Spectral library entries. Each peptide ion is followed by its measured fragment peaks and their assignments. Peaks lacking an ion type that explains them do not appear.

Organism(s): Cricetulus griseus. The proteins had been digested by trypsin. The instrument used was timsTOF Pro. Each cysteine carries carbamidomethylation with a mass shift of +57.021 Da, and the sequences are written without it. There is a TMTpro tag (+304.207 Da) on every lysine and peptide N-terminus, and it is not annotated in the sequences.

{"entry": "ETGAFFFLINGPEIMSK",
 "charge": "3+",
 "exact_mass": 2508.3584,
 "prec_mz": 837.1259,
 "ms2": {"120.08": [1000, "Imm-F"],"451.32": [116, "y1"],"538.35": [130, "y2"],"592.32": [25, "b3"],"635.37": [28, "a4"],"663.36": [182, "b4"],"669.39": [305, "y3"],"810.43": [381, "b5"],"893.51": [20, "y5-H2O"],"911.52": [35, "y5"],"929.50": [42, "a6"],"957.50": [342, "b6"],"1008.57": [52, "y6"],"1065.60": [76, "y7"],"1104.57": [126, "b7"],"1162.62": [34, "y8-NH3"],"1179.64": [51, "y8"],"1217.65": [54, "b8"],"1501.81": [63, "b11"]}}
How sure: 0.99